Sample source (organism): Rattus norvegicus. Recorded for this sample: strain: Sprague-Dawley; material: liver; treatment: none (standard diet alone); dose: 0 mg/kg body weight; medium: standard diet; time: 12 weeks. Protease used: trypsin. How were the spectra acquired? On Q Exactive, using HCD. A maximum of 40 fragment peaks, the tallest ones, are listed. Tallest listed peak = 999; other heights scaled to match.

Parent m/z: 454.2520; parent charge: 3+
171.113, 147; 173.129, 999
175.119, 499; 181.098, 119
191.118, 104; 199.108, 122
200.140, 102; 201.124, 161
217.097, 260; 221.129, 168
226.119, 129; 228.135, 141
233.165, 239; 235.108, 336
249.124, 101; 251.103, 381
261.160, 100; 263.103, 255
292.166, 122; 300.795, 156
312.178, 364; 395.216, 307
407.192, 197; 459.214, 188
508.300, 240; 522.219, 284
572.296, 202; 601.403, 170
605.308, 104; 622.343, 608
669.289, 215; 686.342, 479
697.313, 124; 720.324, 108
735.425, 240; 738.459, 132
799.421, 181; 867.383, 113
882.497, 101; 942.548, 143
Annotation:
173.129 a2
175.119 y1
572.296 y10-NH3++
601.403 y5
201.124 b2
942.548 y8
738.459 y6
Proposed sequence: SLAM(+15.99)GFHSLIIR
ID confidence: 90%
Other possibilities: none
Molecular formula: C61H101N17O16S
Theoretical neutral mass: 1359.7333 Da
Intensity explained: 25%
Bond coverage: 5 of 11
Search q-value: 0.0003
Protein: Solute carrier organic anion transporter family member 1B2 (Slco1b2, Q9QZX8)
Another precursor seems to contribute: FDYKDPTFLNLM(+15.99)HR, charge 4, m/z 453.97; its peaks: b2 263.103, y2 312.178, y3 459.214, b5 669.289, y5 686.342, y6 799.421, b7 867.383